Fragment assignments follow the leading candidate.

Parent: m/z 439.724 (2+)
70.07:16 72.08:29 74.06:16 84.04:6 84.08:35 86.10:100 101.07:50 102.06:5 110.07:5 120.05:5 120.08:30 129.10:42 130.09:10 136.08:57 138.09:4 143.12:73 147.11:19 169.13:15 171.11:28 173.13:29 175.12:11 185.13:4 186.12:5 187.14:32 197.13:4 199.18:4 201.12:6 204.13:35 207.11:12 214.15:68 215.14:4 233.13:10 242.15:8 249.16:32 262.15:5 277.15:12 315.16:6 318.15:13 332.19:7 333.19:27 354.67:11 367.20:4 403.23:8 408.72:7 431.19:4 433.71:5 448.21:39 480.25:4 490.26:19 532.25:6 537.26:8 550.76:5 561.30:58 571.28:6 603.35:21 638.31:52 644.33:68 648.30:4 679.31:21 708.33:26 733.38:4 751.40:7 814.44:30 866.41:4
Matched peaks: 175.12 -> y1 +R; 262.15 -> y2 +S; 333.19 -> y3 +A; 448.21 -> y4 +D; 561.30 -> y5 +L; 708.33 -> y6 +M[+15.9949]; 354.67 -> y6^2; 171.11 -> b2 +GL; 318.15 -> b3 +M[+15.9949]; 644.33 -> y6-CH4SO; 143.12 -> a2; 86.10 -> imm. L/I
Suggested sequence: GLM[+15.9949]LDASR 0.99
Modified residues: oxidation on M3; Elemental formula: C35H63N11O13S; Theoretical neutral mass: 877.4328 Da; Explained intensity: 35%; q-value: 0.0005; Precursor neutral mass: 877.433 Da; Order not fixed by the main ion series: G1-L2

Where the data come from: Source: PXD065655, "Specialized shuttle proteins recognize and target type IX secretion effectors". Organism of origin: Flavobacterium johnsoniae. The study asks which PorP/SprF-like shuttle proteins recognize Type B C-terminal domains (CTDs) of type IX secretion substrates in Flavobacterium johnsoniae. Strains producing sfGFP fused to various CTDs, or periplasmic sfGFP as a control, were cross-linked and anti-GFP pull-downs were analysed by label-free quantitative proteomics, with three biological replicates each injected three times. Experimental condition: strain: CJ1827 (streptomycin-resistant derivative of ATCC 17061); material: cell lysate; medium: Casitone Yeast Extract (CYE); extract: anti-GFP co-immunoprecipitation after DSSO cross-linking. Digest: trypsin. For these measurements the instrument was Q Exactive Plus. The peak lists were processed by MaxQuant, which moves fragments of known charge to their 1+ m/z.